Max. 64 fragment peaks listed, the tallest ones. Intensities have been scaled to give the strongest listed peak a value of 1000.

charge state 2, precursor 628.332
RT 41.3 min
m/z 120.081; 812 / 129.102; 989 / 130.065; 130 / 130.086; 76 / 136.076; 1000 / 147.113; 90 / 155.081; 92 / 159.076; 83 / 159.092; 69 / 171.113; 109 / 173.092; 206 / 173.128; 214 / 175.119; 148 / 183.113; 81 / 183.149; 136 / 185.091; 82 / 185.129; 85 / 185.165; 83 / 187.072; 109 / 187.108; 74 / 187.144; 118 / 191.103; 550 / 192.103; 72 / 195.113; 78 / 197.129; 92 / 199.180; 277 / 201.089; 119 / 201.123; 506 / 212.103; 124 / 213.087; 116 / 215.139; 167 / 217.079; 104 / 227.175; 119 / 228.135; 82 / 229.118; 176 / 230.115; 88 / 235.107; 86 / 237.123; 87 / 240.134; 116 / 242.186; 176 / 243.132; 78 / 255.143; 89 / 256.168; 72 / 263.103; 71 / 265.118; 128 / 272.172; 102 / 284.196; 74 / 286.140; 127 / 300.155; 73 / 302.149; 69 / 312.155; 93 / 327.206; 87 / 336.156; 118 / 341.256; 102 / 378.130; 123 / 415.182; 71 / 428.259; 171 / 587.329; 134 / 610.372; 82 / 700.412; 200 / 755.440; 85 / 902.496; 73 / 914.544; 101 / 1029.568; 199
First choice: LKVALDDFYTA, probability 80%
Assigned peaks: 191.103 = y2, 242.186 = b2, 341.256 = b3, 902.496 = b8, 173.092 = y2-H2O, 336.156 = y3-H2O, 284.196 = internal VAL, 300.155 = internal ALD, 378.130 = internal DDF, 415.182 = internal ALDD, 120.081 = immonium F, 136.076 = immonium Y

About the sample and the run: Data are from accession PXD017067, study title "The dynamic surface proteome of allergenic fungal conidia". Conditions of this sample: organism: Alternaria alternata; material: resting conidia. The protein sample was treated with trypsin for digestion. Instrument for these spectra: Q Exactive.